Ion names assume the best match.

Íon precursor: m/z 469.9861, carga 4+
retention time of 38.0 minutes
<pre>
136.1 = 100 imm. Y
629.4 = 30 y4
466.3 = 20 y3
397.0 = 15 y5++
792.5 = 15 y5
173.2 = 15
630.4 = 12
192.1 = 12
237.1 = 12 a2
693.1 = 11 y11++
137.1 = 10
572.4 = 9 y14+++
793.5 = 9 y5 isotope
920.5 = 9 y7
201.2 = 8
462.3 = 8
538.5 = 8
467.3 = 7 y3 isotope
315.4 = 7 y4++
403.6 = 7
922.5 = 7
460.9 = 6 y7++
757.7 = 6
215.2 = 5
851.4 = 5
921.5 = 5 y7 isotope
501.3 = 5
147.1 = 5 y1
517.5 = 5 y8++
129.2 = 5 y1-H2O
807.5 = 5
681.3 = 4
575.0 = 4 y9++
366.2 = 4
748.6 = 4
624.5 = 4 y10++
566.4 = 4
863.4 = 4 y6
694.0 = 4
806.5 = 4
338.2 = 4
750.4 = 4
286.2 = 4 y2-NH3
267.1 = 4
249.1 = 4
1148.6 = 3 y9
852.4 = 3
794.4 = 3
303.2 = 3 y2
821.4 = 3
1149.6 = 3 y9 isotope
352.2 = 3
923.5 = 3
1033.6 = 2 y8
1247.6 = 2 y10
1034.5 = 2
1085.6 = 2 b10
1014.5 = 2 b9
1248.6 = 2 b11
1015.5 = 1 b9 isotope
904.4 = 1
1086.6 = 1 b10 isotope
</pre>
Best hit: YTVEHVDLGAYYYRK
How sure: high, 99%
Runners-up: none in contention
Formula: C88H125N21O25 | Calculated mass: 1875.9155 Da | Mass error: -0.1 ppm | Bond coverage: 12 of 14 | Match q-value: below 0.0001 | Taxon: Mus musculus | Measured neutral mass: 1875.915 Da | Residues whose order the peaks leave open: T2-E4

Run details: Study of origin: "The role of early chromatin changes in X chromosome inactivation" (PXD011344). The biological material was derived from Mus musculus. The proteins underwent trypsin digestion. For these measurements the instrument was Orbitrap Fusion and fragmentation was done by HCD. Fragment m/z values are accurate only to about 0.5.